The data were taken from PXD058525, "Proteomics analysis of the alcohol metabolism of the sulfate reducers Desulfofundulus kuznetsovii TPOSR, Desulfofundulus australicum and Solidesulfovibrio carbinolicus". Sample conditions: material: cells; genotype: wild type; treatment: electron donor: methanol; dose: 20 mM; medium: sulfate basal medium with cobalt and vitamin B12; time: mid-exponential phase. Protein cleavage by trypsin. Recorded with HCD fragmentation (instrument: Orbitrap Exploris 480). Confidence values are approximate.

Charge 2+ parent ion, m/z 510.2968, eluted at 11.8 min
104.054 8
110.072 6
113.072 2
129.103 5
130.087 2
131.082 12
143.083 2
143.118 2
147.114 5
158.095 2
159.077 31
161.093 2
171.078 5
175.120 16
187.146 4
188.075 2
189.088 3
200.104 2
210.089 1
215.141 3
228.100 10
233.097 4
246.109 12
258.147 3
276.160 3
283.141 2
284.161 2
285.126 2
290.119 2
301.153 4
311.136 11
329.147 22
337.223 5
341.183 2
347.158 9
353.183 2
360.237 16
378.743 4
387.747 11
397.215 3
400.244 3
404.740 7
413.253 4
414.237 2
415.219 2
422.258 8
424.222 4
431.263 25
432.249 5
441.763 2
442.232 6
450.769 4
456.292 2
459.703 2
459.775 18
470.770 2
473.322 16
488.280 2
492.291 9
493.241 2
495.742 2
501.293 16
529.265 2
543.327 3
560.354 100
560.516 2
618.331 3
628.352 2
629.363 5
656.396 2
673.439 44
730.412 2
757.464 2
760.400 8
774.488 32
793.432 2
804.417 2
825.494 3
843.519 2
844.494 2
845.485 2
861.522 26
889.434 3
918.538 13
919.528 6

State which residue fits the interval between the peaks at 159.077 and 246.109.
Between the peaks lies a gap of 87.032, matching serine (S), for which the residue mass is 87.032.

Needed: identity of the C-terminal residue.
R, arginine.

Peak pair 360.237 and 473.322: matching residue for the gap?
The two peaks differ by 113.085; this matches leucine or isoleucine (L/I), residue mass 113.084.

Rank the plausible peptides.
TGSTISLGKR
ID confidence: 0.99

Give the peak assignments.
560.354: y5+, 673.439: y6+, 774.488: y7+, 159.077: b2+, 861.522: y8+, 431.263: y8++, 329.147: b4-H2O+, 459.775: y9++, 501.293: prec-H2O++, 360.237: y3+, 473.322: y4+, 175.120: y1+, 918.538: y9+, 131.082: a2+, 246.109: b3+, 387.747: y7++, 228.100: b3-H2O+, 347.158: b4+, 422.258: y8-H2O++, 442.232: b5-H2O+, 337.223: y6++, 171.078: int(ST-H2O), 450.769: y9-H2O++, 378.743: y7-H2O++, 187.146: int(TI-CO), 189.088: int(ST), 215.141: int(TI), 258.147: int(SLG), 543.327: y5-NH3+, 529.265: b6-H2O+, 158.095: y1-NH3+, 844.494: y8-NH3+, 456.292: y4-NH3+, 757.464: y7-NH3+, 845.485: b9+, 414.237: b9-H2O++, 161.093: int(ST-CO)

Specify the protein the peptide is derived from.
MBL fold metallo-hydrolase (C3Y92_04040, A0A4P6HJ40, Solidesulfovibrio carbinolicus), residues 126 to 135.

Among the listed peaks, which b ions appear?
b2, b3, b4 and b9.